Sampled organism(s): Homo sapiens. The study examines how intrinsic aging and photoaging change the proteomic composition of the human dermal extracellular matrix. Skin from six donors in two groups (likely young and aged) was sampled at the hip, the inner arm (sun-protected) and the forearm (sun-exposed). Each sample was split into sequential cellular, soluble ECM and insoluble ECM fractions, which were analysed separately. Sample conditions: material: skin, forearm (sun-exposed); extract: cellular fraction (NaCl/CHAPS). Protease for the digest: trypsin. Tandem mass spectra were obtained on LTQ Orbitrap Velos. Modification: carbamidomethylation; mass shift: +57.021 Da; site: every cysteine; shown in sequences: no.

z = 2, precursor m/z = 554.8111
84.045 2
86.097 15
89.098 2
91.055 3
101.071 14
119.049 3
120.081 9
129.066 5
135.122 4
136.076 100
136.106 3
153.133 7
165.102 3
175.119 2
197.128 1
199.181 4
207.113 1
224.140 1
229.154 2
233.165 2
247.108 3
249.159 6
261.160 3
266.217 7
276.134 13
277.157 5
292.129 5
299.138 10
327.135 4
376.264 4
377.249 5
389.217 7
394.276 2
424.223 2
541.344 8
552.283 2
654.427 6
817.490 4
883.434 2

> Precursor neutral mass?
The expression (m/z − 1.00728) × 2 evaluates to 1107.608 Da.

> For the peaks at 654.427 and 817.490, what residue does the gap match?
Delta = 163.063; match: tyrosine (Y) (residue mass 163.063).

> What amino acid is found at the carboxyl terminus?
Lysine, symbol K.

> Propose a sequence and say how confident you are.
YQYFLQIK[Label:13C(6)] (confidence 98%)

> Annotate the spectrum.
Q-NH3 immonium 84.045
L/I immonium 86.097
Q immonium 101.071
F immonium 120.081
y(1)-H2O 135.122
Y immonium 136.076
y(1)-NH3 136.106
y(1) 153.133
int. FL-CO 233.165
int. FL 261.160
y(2) 266.217
b(2) 292.129
y(3)-H2O 376.264
y(3)-NH3 377.249
int. FLQ 389.217
y(3) 394.276
int. YFL 424.223
int. QYFL 552.283
y(5) 654.427
y(6) 817.490

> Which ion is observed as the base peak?
The ion at m/z 136.076 is Y immonium, corresponding to the immonium ion of tyrosine.